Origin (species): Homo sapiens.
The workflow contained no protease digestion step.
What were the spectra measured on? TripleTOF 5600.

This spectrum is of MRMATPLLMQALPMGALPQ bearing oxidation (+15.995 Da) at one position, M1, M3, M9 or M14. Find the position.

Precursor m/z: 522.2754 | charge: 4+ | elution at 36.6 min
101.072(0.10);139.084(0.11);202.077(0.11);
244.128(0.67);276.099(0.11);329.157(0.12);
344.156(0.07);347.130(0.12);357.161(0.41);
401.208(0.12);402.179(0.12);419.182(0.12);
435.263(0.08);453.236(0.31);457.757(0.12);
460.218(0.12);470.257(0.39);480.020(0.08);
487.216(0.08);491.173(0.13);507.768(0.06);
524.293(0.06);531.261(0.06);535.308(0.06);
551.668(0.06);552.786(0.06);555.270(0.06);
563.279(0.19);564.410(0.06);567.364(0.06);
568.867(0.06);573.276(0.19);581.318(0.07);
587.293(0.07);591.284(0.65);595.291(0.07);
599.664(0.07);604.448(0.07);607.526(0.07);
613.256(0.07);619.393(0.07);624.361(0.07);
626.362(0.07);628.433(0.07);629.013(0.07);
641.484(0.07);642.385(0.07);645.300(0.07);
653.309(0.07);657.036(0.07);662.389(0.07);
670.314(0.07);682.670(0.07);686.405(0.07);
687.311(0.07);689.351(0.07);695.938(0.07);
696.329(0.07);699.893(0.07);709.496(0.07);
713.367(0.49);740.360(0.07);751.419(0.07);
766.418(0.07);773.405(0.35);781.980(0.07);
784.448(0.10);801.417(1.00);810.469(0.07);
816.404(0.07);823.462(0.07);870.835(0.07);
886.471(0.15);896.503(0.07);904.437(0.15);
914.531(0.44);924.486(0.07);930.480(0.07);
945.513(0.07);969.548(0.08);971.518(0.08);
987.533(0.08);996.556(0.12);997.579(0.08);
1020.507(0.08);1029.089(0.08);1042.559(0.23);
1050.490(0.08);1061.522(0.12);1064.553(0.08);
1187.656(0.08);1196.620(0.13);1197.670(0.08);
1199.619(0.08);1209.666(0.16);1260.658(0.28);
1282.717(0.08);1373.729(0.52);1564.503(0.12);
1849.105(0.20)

The modification is assigned to M9: MRMATPLLM[Oxidation]QALPMGALPQ. M9 fits y7 at 713.367, b11 at 1260.658 and b12 at 1373.729; the alternative, M14, fails to. Compatible with b8(2+) at 457.757, b5 at 591.284 and b8 at 914.531: M9. Not compatible: M3. Localization to M9 is in line with b8(2+) at 457.757, b5 at 591.284 and b8 at 914.531; localization to M1 is not.

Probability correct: 0.99
Fragment assignments: [(101.07, "Imm-Q"), (244.13, "y2"), (357.16, "int(PMGA)"), (401.21, "b7(2+)"), (419.18, "b3"), (457.76, "b8(2+)"), (460.22, "int(LM[Oxidation]QA)"), (531.26, "b9(2+)"), (563.28, "a5"), (573.28, "b5-18"), (591.28, "b5"), (595.29, "b10(2+)"), (670.31, "b6-18"), (696.33, "y7-17"), (713.37, "y7"), (801.42, "b7"), (896.50, "b8-18"), (914.53, "b8"), (1061.52, "b9"), (1196.62, "b11-64"), (1260.66, "b11"), (1373.73, "b12")]